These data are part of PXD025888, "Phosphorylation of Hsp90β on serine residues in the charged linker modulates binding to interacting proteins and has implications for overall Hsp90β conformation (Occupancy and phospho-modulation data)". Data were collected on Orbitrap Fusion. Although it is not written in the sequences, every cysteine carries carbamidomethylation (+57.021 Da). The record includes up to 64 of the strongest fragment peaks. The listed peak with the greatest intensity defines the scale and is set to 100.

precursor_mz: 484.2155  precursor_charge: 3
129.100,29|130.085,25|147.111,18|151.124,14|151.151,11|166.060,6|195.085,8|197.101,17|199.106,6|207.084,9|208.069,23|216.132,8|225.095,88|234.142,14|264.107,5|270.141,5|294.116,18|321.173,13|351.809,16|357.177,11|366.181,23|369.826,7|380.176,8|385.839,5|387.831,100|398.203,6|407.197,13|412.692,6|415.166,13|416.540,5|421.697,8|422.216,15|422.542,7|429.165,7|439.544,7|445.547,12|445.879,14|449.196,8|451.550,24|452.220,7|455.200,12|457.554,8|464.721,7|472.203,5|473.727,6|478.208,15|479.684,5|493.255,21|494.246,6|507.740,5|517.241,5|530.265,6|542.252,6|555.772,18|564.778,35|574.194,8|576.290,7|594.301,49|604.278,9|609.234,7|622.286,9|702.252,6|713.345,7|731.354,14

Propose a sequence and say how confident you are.
SHS[+79.9663]LSQHTATSSK, probable, 95%

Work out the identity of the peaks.
b2 = 225.10 | y6 = 594.30 | y11-H3PO4^2 = 564.78 | y1-H2O = 129.10 | y1-NH3 = 130.09 | precursor-H3PO4^3 = 451.55 | y7^2 = 366.18 | y5 = 493.26 | b3-H3PO4 = 294.12 | y1 = 147.11 | a2 = 197.10 | y4 = 422.22 | precursor-H2O^3 = 478.21 | y2 = 234.14 | y7 = 731.35 | b4-H3PO4 = 407.20 | y3 = 321.17 | y12^3 = 455.20 | y7-H2O^2 = 357.18 | b2-H2O = 207.08 | b6-H3PO4 = 622.29 | b7-H3PO4^2 = 380.18 | b5-H2O = 574.19 | y8-NH3^2 = 421.70 | y2-H2O = 216.13 | y6-H2O = 576.29 | y7-H2O = 713.35 | y9-H2O^2 = 464.72 | b7^2 = 429.17 | b11^2 = 609.23 | y10^2 = 530.27 | b6-H2O = 702.25 | y9^2 = 473.73 | b8^2 = 479.68